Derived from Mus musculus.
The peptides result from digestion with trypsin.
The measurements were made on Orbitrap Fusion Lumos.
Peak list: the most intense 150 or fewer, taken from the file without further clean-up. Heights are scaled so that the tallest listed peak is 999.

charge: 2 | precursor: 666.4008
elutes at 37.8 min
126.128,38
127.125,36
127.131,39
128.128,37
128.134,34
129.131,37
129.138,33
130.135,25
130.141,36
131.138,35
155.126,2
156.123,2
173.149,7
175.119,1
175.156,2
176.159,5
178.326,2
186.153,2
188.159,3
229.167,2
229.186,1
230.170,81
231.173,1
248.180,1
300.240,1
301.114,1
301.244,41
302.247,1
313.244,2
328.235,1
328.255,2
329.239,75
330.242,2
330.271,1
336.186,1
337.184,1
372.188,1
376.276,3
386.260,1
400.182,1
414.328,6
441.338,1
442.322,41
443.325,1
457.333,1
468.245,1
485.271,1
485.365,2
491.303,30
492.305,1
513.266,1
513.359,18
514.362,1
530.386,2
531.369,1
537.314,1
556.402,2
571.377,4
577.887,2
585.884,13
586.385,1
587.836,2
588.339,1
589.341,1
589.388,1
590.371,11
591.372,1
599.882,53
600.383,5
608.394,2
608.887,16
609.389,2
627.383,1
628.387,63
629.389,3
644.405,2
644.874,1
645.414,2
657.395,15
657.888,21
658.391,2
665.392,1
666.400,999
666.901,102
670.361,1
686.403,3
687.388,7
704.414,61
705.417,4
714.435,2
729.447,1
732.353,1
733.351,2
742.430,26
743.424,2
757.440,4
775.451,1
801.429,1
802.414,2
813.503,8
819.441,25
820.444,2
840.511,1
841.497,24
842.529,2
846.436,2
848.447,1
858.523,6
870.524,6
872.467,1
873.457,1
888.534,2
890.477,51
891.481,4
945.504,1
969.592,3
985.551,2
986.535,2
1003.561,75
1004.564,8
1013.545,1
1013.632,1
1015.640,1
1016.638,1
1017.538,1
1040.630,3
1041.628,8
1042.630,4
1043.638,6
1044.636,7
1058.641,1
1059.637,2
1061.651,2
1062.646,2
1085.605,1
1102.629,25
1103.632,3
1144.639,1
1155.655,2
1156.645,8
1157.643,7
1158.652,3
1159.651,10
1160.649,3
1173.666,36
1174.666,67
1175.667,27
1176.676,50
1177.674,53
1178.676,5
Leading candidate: (tmt)-VIADNVK(tmt)D - 0.99
Mods: a TMT 6/10/11-plex tag on the N-terminus and a TMT 6/10/11-plex tag on K7; Calculated mass: 1330.7862 Da; Precursor error: +0.6 ppm; Backbone bonds with an ion: 7 of 7; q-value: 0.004; From protein: Triosephosphate isomerase (Tpi1, P17751); Residues: 150-157; Species: Mus musculus; Observed mass: 1330.787 Da; Termini: one end was not made by the enzyme
Peak identities:
666.40  parent++
666.90  parent++ isotope
230.17  whole tag
329.24  b1
1003.56  y7
628.39  b4
704.41  y4
599.88  b7++
890.48  y6
301.24  a1
442.32  b2
127.13  tag reporter
126.13  tag reporter
128.13  tag reporter
129.13  tag reporter
127.13  tag reporter
130.14  tag reporter
131.14  tag reporter
128.13  tag reporter
129.14  tag reporter
491.30  y2
742.43  b5
819.44  y5
130.14  tag reporter
841.50  b6
657.89  parent-NH3++
513.36  b3
657.40  parent-H2O++
590.37  y3
813.50  a6
1004.56  y7 isotope
687.39  y4-NH3
414.33  a2
600.38  b7++ isotope
891.48  y6 isotope
571.38  internal NVK(tmt)
705.42  y4 isotope
629.39  b4 isotope
686.40  y4-H2O
986.54  y7-NH3
802.41  y5-NH3
485.37  a3
714.44  a5
330.24  b1 isotope
820.44  y5 isotope
985.55  y7-H2O
658.39  parent-NH3++ isotope
872.47  y6-H2O
443.33  b2 isotope
231.17  whole tag isotope
801.43  y5-H2O
514.36  b3 isotope
492.31  y2 isotope
873.46  y6-NH3
591.37  y3 isotope
301.11  internal ADN
302.25  a1 isotope
457.33  internal VK(tmt)
400.18  internal ADNV